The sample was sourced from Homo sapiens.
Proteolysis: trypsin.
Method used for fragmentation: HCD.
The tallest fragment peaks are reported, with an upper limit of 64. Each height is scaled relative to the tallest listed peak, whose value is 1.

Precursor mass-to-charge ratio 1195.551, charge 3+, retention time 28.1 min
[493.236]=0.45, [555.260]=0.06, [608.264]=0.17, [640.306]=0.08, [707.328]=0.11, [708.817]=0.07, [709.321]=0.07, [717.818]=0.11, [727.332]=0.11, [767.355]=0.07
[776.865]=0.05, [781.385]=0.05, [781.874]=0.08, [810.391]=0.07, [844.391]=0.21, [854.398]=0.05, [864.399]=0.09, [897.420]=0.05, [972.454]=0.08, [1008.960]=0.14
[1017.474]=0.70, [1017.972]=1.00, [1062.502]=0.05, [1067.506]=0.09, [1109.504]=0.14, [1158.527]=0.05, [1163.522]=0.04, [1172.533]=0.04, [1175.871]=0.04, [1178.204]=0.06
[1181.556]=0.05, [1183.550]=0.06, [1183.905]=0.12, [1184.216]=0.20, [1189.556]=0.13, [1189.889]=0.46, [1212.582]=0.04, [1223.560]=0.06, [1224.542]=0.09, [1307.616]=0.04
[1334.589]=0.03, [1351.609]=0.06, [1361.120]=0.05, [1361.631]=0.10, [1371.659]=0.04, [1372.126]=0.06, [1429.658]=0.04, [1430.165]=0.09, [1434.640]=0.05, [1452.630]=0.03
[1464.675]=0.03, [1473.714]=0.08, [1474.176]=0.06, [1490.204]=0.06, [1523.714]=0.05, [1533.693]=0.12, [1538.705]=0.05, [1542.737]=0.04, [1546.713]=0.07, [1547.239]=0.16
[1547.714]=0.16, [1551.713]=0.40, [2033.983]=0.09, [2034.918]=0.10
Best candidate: LSGSGTHSHGNQSTTVPGSSSGPLQNHQHVDSSSGR
Certainty: 90%
Matched intensity: 72% | Backbone bonds with an ion: 16 of 35 | Protein: AMMECR1-like protein (AMMECR1L, Q6DCA0) | Location: 26-61 | Protein's organism: Homo sapiens | Measured neutral mass: 3583.631 Da | Order taken from the database: L1-H7, G10-Q12, S13-T14, P17-G22, L24-Q25, S32-R36
Matched peaks: {"493.236": "y5", "555.260": "y10^2", "608.264": "y6", "640.306": "b7", "707.328": "y7", "709.321": "b8-18", "717.818": "b15-18^2", "727.332": "b8", "767.355": "b16-18^2", "781.385": "y14^2", "844.391": "y8", "864.399": "b9", "972.454": "y9", "1008.960": "y20-17^2", "1017.474": "y20^2", "1017.972": "y20^2 iso1", "1109.504": "y10", "1163.522": "b12", "1172.533": "b25-18^2", "1181.556": "b25^2", "1189.556": "parent-18^3", "1189.889": "parent-17^3", "1223.560": "y11", "1334.589": "b14-17", "1351.609": "b14", "1361.120": "y27^2", "1361.631": "y27^2 iso1", "1429.658": "y28^2", "1430.165": "y28^2 iso1", "1434.640": "b15-18", "1452.630": "b15", "1464.675": "y13", "1523.714": "a16", "1533.693": "b16-18", "1546.713": "b31^2", "1551.713": "b16"}